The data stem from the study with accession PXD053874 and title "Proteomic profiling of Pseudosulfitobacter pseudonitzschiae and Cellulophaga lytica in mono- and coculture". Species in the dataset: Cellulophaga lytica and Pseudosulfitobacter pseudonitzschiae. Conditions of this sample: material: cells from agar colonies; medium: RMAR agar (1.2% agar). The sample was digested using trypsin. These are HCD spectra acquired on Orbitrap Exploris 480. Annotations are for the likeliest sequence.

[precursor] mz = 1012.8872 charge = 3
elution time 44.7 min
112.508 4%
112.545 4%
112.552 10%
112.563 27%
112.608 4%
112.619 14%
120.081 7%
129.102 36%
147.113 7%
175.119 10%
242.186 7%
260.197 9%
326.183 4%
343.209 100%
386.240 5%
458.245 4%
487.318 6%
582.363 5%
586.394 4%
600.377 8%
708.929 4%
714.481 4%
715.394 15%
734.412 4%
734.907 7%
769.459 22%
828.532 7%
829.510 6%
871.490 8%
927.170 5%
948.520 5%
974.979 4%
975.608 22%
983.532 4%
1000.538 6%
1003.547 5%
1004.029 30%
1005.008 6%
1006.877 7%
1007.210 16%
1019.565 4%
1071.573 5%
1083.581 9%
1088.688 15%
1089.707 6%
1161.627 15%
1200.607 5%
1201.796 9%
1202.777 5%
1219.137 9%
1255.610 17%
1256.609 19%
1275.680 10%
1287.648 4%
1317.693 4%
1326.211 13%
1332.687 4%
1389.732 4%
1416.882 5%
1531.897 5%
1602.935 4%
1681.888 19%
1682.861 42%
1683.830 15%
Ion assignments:
147.113  y1
260.197  y2
487.318  y4
586.394  y5
714.481  y6
828.532  y7
975.608  y8
1088.688  y9
1416.882  y12
708.929  y12 2+
1531.897  y13
1602.935  y14
983.532  y17 2+
1083.581  y19 2+
1161.627  y21 2+
1219.137  y22 2+
1326.211  y24 2+
927.170  y25 3+
386.240  b4
600.377  b6
715.394  b7
871.490  b9
1000.538  b10
1071.573  b11
1200.607  b12
1287.648  b13
974.979  b19 2+
1275.680  b24 2+
1332.687  b25 2+
129.102  y1-H2O
242.186  y2-H2O
1317.693  y24-NH3 2+
582.363  b6-H2O
1006.877  p-H2O 3+
1007.210  p-NH3 3+
120.081  F immonium
Sequence: GSLKTLDGVEAESFADSQLIFNKVNILK
Confidence in the match: very high
Modifications: none
Molecular formula: C136H222N34O44
Calculated mass: 3035.6179 Da
Backbone bonds with an ion: 21 of 27
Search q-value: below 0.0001
Stretches of unproven order: G1-L3, T5-L6, G8-V9, S17-L19